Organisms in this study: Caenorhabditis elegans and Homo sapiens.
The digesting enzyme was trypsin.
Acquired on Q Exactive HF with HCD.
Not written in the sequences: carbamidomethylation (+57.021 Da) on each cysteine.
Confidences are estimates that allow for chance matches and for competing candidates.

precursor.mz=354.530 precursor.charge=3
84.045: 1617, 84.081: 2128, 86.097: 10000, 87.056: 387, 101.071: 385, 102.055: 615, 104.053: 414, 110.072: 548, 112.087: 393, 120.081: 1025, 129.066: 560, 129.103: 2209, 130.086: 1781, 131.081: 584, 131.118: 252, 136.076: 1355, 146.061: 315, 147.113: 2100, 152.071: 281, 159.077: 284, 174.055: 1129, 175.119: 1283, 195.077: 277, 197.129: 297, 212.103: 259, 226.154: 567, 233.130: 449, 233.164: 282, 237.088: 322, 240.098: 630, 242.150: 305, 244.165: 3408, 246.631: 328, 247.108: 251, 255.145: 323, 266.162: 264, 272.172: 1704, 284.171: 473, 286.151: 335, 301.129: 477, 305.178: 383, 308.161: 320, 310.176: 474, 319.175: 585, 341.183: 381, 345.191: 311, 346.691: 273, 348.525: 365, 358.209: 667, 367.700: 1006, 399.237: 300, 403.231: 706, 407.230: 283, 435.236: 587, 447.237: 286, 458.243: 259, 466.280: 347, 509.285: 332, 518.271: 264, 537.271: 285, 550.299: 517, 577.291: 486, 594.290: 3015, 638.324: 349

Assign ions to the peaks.
147.113 (y1 +K); 310.176 (y2 +Y); 407.230 (y3 +P); 346.691 (y5^2+ +RE); 403.231 (y6^2+ +L); 458.243 (b7^2+); 129.103 (y1-H2O); 130.086 (y1-NH3); 518.271 (y4-H2O); 240.098 (b2-NH3); 509.285 (b4-NH3); 255.145 (b4-NH3^2+); 638.324 (b5-NH3); 319.175 (b5-H2O^2+); 367.700 (b6-H2O^2+); 101.071 (a1); 348.525 (p-H2O^3+); 242.150 (internal QL); 286.151 (internal RE); 399.237 (internal LRE); 84.045 (imm. E-H2O); 84.081 (imm. K-NH3); 86.097 (imm. L/I); 102.055 (imm. E); 112.087 (imm. R-NH3); 136.076 (imm. Y)

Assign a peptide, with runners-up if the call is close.
QQLREPYK
Confidence: firm

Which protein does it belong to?
Annexin (nex-1, G5EEA8, Caenorhabditis elegans), residues 48 to 55.

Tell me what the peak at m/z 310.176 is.
m/z 310.176, ion y2, the last 2 residues (YK), charge 1+.